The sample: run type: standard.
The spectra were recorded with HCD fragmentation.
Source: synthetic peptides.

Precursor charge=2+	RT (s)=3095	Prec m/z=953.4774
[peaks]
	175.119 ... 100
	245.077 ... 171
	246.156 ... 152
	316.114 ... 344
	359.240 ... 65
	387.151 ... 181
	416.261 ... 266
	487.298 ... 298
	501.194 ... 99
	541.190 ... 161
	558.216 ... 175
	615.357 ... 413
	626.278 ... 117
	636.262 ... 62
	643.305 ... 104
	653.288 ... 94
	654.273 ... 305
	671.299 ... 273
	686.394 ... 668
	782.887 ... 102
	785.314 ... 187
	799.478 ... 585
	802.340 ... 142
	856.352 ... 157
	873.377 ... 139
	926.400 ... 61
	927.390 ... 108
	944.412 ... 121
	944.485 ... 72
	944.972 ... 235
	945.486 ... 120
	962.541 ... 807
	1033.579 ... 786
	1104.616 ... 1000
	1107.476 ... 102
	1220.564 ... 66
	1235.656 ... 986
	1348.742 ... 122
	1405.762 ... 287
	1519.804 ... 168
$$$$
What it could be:
1. DEAANGLMAAYLAQAGLAR | very strong
PTMs: none
Monoisotopic mass: 1904.9414 Da
Mass error: -0.6 ppm
Intensity explained: 95%
Cleavages seen: 17 of 18
Precursor neutral mass: 1904.940 Da
Peak identities:
y1 175.12
b2 245.08
y2 246.16
b3 316.11
y3 359.24
b4 387.15
y4 416.26
y5 487.30
b5 501.19
b6-NH3 541.19
b6 558.22
y6 615.36
a7 643.31
b7-H2O 653.29
b7-NH3 654.27
b7 671.30
y7 686.39
b8-NH3 785.31
y8 799.48
b8 802.34
b9-NH3 856.35
b9 873.38
b10-H2O 926.40
b10-NH3 927.39
b10 944.41
parent-NH3^2 944.97
y9 962.54
y10 1033.58
y11 1104.62
b11 1107.48
b12 1220.56
y12 1235.66
y13 1348.74
y14 1405.76
y15 1519.80